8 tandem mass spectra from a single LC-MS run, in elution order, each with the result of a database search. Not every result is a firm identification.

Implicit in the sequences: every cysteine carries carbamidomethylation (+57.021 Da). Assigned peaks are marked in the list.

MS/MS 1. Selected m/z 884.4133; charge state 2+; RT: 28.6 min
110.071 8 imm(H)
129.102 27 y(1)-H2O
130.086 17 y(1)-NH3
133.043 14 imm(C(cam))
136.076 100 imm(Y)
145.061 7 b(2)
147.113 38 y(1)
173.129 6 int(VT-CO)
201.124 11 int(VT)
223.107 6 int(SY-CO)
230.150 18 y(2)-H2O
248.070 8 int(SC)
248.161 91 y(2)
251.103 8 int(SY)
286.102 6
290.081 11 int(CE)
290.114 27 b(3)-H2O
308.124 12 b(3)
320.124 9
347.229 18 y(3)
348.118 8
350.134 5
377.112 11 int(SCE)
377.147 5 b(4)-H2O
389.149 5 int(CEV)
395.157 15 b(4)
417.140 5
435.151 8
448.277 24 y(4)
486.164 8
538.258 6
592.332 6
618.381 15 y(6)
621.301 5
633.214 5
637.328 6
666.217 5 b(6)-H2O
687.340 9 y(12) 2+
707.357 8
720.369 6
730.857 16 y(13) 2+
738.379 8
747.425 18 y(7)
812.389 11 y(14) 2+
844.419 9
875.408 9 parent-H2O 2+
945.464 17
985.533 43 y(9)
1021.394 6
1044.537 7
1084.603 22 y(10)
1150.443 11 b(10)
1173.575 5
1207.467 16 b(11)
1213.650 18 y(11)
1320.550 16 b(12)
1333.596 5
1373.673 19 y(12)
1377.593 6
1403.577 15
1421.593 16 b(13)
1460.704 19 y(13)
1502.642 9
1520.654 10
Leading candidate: GSYSCEVTHEGLTVTK [0.75]

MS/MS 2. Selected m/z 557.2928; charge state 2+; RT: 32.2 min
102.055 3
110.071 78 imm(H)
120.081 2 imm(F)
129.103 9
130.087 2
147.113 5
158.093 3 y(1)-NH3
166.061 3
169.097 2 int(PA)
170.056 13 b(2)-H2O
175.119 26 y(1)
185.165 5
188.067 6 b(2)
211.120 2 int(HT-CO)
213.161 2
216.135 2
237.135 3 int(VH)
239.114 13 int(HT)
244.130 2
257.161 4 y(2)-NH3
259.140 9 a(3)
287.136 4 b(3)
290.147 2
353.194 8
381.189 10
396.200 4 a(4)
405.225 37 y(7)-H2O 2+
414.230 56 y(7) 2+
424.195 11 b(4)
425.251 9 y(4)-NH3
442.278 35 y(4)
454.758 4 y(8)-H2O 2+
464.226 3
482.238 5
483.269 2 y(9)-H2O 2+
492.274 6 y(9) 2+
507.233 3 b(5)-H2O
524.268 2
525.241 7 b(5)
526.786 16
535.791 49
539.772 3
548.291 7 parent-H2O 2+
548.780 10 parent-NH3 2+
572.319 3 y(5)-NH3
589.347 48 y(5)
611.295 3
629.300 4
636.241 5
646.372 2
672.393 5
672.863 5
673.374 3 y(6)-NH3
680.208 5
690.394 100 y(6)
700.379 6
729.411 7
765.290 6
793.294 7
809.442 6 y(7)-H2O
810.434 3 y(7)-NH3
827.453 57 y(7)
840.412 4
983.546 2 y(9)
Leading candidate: [+43.0058]-SGVHTFPAVR [0.90]

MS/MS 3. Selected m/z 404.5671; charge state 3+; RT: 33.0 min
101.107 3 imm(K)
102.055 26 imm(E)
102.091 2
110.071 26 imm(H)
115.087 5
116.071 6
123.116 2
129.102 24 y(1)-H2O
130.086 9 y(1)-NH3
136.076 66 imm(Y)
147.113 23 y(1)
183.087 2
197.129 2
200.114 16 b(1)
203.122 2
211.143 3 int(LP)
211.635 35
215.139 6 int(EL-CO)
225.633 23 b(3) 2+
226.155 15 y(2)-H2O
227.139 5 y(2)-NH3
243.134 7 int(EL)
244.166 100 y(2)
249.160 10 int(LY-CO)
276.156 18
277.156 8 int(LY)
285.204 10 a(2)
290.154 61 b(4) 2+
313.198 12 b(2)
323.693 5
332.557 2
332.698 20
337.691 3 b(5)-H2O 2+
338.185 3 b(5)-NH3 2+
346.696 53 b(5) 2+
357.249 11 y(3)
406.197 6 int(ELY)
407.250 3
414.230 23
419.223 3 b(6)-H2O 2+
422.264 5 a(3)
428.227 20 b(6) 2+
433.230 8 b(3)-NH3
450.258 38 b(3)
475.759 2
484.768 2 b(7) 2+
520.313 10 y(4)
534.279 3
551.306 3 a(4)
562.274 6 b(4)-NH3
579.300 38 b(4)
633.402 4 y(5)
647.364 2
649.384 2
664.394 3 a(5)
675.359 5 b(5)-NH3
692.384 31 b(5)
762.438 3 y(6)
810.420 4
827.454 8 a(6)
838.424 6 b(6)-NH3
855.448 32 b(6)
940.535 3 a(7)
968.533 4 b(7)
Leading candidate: [+43.0058]-RIHELYLPK [0.90]

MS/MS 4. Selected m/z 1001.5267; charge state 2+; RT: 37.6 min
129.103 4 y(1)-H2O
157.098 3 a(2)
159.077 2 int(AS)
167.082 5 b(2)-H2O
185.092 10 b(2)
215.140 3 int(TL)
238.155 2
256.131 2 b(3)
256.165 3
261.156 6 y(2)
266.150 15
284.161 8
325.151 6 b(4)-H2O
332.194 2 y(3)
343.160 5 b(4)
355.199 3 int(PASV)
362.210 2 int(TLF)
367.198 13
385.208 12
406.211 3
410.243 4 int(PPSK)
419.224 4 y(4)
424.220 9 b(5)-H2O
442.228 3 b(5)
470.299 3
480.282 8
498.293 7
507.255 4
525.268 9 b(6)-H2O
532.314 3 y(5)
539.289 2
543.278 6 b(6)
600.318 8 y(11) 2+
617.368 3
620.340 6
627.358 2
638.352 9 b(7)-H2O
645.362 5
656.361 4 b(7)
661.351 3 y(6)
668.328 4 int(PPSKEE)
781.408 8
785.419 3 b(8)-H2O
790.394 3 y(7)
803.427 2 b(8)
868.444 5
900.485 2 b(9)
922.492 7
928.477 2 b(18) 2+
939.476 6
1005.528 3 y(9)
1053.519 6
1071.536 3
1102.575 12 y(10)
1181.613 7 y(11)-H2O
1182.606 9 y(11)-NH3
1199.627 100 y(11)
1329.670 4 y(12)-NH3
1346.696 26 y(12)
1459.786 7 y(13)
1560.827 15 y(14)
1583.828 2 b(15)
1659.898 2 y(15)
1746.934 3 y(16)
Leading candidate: SPASVTLFPPSKEELSANK [0.75]

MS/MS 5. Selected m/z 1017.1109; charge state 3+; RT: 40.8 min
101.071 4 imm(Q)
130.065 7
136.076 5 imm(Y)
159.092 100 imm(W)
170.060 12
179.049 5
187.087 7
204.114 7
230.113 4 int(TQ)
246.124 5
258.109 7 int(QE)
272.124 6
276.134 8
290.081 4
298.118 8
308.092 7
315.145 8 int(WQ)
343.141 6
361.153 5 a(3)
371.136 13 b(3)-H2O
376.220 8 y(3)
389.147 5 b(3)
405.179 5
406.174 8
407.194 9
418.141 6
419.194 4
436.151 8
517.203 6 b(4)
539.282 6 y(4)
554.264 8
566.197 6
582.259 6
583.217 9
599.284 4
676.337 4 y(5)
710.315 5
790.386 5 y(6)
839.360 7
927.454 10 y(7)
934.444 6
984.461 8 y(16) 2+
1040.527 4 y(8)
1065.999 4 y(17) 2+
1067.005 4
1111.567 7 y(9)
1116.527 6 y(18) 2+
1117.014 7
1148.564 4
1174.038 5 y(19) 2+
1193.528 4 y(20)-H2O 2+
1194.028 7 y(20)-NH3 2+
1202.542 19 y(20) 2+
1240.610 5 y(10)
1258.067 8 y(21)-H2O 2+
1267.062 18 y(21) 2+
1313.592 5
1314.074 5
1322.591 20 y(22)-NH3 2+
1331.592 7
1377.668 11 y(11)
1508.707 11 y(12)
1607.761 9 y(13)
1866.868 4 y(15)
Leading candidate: N[+0.9840]SWQEGDTYTCVVMHEALHNHYTQK [0.95]

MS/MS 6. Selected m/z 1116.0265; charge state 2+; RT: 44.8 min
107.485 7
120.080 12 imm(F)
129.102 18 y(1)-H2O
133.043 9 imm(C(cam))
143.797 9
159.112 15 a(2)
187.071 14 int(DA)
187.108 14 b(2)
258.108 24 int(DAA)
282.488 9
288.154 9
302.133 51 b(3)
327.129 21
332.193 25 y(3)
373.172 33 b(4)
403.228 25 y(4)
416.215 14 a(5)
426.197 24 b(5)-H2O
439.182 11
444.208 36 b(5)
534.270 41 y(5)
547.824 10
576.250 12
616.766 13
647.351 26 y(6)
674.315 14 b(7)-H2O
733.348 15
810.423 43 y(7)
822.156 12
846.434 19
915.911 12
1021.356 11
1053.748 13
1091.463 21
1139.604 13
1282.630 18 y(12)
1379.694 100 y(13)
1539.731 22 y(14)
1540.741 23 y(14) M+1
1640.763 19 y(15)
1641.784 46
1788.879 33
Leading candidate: SVDAAFTCPGSSQLYIMAGQK [0.99]

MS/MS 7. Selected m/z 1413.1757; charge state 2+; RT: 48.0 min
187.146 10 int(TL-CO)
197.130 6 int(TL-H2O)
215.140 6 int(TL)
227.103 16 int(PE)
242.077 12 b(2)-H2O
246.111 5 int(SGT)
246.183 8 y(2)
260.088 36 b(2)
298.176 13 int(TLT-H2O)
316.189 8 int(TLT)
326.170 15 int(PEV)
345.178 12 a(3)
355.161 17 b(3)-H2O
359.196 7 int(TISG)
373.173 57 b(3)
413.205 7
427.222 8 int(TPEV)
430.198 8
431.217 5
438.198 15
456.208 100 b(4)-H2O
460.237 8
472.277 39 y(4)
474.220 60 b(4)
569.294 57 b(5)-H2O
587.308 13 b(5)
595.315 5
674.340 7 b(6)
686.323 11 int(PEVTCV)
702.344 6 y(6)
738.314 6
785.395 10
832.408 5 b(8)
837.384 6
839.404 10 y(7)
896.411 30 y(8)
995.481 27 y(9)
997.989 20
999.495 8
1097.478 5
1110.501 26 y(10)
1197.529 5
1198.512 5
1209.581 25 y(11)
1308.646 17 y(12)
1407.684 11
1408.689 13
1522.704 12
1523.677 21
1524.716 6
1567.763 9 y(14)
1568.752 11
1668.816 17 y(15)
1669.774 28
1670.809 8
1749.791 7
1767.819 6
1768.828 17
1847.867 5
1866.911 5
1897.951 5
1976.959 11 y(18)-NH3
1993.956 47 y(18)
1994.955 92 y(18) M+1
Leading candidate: [+43.0058]-DTLTISGTPEVTCVVVDVGHDDPEVK [0.90]

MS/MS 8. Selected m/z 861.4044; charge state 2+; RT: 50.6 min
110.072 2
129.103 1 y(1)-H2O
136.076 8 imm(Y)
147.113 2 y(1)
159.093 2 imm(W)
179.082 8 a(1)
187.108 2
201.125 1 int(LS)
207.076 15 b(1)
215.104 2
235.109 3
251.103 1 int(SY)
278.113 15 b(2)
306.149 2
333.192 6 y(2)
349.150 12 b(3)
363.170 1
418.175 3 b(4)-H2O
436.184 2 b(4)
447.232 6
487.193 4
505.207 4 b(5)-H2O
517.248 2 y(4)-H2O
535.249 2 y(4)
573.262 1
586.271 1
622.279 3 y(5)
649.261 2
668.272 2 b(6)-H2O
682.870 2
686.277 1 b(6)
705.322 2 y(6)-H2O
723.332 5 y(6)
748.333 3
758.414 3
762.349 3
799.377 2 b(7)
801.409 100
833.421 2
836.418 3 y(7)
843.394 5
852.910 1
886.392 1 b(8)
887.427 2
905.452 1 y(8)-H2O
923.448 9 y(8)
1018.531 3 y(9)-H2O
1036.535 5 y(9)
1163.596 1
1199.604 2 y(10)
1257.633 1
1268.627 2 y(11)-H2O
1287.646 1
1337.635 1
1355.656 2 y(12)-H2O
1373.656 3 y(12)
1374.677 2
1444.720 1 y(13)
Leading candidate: [+43.0058]-YAASSYLSLTSSDWK [0.90]

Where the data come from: enzyme=trypsin. The instrument in this experiment was LTQ Orbitrap Elite.